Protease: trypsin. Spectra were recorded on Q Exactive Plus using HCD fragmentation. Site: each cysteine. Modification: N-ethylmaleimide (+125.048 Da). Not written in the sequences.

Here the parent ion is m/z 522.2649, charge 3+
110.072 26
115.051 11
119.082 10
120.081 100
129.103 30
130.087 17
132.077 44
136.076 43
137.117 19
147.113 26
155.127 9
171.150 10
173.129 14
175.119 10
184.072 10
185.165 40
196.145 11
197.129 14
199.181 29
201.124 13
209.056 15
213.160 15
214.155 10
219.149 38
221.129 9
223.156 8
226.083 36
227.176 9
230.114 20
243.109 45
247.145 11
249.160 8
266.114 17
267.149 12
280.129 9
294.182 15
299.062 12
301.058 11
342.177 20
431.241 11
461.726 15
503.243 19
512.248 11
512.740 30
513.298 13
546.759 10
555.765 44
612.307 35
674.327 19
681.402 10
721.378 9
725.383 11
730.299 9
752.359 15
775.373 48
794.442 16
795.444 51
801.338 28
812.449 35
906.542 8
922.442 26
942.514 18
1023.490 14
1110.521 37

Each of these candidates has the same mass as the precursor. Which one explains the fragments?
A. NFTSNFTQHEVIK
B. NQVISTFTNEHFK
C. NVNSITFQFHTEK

It's B: NQVISTFTNEHFK.

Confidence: 99%
Fragment ions: 147.113 y1+, 294.182 y2+, 431.241 y3+, 674.327 y5+, 775.373 y6+, 922.442 y7+, 461.726 y7++, 1023.490 y8+, 512.248 y8++, 1110.521 y9+, 555.765 y9++, 612.307 y10++, 243.109 b2+, 342.177 b3+, 129.103 y1-H2O+, 130.087 y1-NH3+, 503.243 y8-H2O++, 546.759 y9-H2O++, 226.083 b2-NH3+, 173.129 internal IS-CO, 185.165 internal VI-CO, 201.124 internal IS, 213.160 internal VI, 110.072 imm H, 120.081 imm F